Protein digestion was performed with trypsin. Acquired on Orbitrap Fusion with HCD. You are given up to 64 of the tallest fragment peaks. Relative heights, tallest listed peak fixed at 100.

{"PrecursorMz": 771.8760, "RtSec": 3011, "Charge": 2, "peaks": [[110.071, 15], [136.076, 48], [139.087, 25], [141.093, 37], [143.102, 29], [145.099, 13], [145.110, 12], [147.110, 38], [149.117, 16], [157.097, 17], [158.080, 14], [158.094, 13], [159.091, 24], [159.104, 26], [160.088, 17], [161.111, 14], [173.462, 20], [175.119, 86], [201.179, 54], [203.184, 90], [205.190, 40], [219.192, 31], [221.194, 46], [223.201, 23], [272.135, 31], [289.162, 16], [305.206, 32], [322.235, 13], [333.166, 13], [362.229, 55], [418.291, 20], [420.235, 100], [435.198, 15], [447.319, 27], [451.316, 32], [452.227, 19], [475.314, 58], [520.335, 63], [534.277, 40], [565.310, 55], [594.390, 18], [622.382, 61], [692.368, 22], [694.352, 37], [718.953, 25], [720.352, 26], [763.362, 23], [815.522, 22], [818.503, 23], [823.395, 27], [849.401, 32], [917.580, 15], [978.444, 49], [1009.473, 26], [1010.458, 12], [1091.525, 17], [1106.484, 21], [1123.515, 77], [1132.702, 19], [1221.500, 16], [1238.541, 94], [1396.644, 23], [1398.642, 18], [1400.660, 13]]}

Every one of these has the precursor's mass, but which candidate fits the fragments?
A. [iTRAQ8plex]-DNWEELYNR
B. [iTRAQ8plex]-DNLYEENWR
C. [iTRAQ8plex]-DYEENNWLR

A ([iTRAQ8plex]-DNWEELYNR). Matching b and y ions: 14 for A, 5 for B and 3 for C.

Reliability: very strong
Ions assigned: 420.235 [b1]; 175.119 [y1]; 1123.515 [y8]; 565.310 [y4]; 978.444 [b5]; 136.076 [immonium Y]; 534.277 [b2]; 694.352 [y5]; 849.401 [b4]; 272.135 [y2-NH3]; 823.395 [y6]; 1009.473 [y7]; 720.352 [b3]; 159.091 [immonium W]; 763.362 [precursor-NH3++]; 692.368 [a3]; 1106.484 [y8-NH3]; 452.227 [y3]; 1091.525 [b6]; 289.162 [y2]; 435.198 [y3-NH3]; 158.094 [y1-NH3]